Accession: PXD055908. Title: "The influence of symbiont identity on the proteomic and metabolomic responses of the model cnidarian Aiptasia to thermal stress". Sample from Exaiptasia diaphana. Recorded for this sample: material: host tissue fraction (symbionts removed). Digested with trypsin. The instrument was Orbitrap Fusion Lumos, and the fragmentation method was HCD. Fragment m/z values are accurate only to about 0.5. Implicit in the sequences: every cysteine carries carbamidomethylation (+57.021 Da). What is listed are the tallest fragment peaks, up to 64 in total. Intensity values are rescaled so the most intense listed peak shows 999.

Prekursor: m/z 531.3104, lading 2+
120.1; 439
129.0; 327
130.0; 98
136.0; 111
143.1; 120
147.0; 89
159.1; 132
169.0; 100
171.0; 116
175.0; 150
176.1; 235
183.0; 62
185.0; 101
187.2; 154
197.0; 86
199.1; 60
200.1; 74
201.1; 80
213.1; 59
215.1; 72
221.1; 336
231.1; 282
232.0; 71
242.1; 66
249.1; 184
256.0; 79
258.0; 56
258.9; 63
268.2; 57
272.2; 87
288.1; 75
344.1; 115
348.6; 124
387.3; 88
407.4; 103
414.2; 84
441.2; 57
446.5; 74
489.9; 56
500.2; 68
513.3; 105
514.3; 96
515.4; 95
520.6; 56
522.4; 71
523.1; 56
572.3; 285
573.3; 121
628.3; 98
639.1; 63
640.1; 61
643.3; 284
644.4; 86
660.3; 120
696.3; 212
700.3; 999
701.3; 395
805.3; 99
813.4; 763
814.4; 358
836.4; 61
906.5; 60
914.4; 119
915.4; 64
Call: FTLGAGQVIR
Match probability: 99%
Mods: none
Molecular formula: C48H80N14O13
Error: +3.1 ppm
Share of listed intensity explained: 51%
Cleavages seen: 8 of 9
Measured neutral mass: 1060.606 Da
Peaks accounted for: 175.0 y1, 221.1 a2, 231.1 b2-H2O, 249.1 b2, 288.1 y2, 344.1 b3-H2O, 387.3 y3, 407.4 y8++, 522.4 prec-H2O++, 572.3 y5, 573.3 y5 isotope, 643.3 y6, 644.4 y6 isotope, 700.3 y7, 701.3 y7 isotope, 813.4 y8, 814.4 y8 isotope, 914.4 y9, 915.4 y9 isotope